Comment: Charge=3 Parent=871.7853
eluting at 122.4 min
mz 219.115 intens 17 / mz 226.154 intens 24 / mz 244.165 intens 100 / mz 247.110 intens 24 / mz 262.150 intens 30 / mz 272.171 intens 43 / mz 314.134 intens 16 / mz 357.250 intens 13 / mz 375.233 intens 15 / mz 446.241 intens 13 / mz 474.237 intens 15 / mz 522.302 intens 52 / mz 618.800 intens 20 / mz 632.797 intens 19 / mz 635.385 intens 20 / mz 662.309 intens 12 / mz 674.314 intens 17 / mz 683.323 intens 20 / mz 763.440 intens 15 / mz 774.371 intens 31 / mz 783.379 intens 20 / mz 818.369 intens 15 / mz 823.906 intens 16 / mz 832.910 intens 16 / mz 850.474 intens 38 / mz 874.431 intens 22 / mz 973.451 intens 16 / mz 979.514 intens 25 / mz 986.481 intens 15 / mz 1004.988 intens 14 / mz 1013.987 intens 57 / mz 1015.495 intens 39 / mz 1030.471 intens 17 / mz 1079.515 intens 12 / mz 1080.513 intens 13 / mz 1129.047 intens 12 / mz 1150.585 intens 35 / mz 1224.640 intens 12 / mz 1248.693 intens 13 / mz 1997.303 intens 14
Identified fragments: 244.165 [y2]; 357.250 [y3]; 1248.693 [y12]; 774.371 [b6]; 973.451 [b8]; 1030.471 [b9]; 632.797 [b11^2]; 683.323 [b12^2]; 783.379 [b14^2]; 832.910 [b15^2]; 1013.987 [b19^2]; 1079.515 [b20^2]; 1129.047 [b21^2]; 226.154 [y2-H2O]; 674.314 [b12-H2O^2]; 823.906 [b15-H2O^2]; 874.431 [b16-H2O^2]; 1004.988 [b19-H2O^2]
Top candidate: C[Pyro-carbamidomethyl]TYRPIQAGPHTVTVTFGGMVIPK
Reliability: 35%

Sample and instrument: The sample was taken from Sparus aurata. Conditions of this sample: material: skin mucus; treatment: hypoxia. Digestion enzyme: trypsin. MS used: Q Exactive.